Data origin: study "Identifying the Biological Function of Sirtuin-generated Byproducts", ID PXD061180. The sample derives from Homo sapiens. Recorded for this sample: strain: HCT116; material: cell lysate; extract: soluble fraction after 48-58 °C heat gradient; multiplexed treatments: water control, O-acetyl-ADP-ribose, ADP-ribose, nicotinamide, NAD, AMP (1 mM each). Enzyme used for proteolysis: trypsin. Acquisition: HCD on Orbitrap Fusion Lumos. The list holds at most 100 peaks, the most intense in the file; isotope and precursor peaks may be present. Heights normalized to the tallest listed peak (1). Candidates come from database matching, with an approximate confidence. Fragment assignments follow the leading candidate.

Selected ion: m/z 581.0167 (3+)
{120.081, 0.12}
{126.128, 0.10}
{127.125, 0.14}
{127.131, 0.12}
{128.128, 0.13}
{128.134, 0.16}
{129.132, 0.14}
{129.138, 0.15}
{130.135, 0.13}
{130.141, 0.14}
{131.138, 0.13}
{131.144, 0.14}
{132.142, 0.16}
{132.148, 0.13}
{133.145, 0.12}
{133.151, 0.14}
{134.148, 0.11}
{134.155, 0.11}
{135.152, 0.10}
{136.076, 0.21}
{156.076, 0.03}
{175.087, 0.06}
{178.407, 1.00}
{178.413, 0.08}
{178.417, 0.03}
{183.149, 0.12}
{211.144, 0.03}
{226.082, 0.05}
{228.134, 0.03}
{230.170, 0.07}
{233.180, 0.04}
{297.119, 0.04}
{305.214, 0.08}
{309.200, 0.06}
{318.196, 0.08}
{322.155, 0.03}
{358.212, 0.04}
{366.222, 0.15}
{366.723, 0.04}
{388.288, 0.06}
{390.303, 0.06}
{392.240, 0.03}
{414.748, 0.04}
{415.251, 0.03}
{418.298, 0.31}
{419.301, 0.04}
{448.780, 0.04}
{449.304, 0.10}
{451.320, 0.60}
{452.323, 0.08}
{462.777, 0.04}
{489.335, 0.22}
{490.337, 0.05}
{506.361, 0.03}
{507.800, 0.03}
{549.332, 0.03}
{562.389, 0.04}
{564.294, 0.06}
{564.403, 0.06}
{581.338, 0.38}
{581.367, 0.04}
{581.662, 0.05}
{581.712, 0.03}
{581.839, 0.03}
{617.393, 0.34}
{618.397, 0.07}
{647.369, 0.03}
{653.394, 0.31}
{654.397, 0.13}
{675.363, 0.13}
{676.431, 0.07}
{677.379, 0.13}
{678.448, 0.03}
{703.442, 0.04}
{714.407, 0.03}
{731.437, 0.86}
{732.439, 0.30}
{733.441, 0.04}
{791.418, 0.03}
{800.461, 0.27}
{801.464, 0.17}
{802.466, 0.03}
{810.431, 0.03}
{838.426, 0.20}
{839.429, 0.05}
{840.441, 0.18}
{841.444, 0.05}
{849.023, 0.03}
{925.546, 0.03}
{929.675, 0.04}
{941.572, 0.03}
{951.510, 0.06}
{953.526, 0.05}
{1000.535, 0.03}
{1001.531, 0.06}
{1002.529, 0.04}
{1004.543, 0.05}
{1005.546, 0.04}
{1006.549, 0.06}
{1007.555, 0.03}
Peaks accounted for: {"120.081": "imm(F)", "126.128": "reporter ion", "127.125": "reporter ion", "127.131": "reporter ion", "128.128": "reporter ion", "128.134": "reporter ion", "129.132": "reporter ion", "129.138": "reporter ion", "130.135": "reporter ion", "130.141": "reporter ion", "131.138": "reporter ion", "131.144": "reporter ion", "132.142": "reporter ion", "132.148": "reporter ion", "133.145": "reporter ion", "133.151": "reporter ion", "134.148": "reporter ion", "134.155": "reporter ion", "135.152": "reporter ion", "183.149": "int(PL-CO)", "211.144": "int(PL)", "305.214": "whole tag", "358.212": "int(PLF)", "390.303": "a1", "418.298": "b1", "419.301": "b1 M+1", "451.320": "y1", "452.323": "y1 M+1", "489.335": "b2", "490.337": "b2 M+1", "617.393": "b3", "618.397": "b3 M+1", "653.394": "y2", "654.397": "y2 M+1", "703.442": "a4", "714.407": "b4-NH3", "731.437": "b4", "732.439": "b4 M+1", "733.441": "b4 M+2", "800.461": "y3", "801.464": "y3 M+1", "802.466": "y3 M+2", "941.572": "b6"}
Call: [TMTpro]-LAQNPLFW[Oxidation]K[TMTpro] - high
PTMs: a TMTpro tag on the N-terminus, oxidation on W8 and a TMTpro tag on K9 | Monoisotopic mass: 1740.0220 Da | Cleavages seen: 7 of 8 | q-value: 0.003 | From protein: Protein Hikeshi (HIKESHI, Q53FT3) | Protein positions: 188-196 | Organism: Homo sapiens | Observed mass: 1740.028 Da | Order not fixed by the main ion series: P5-L6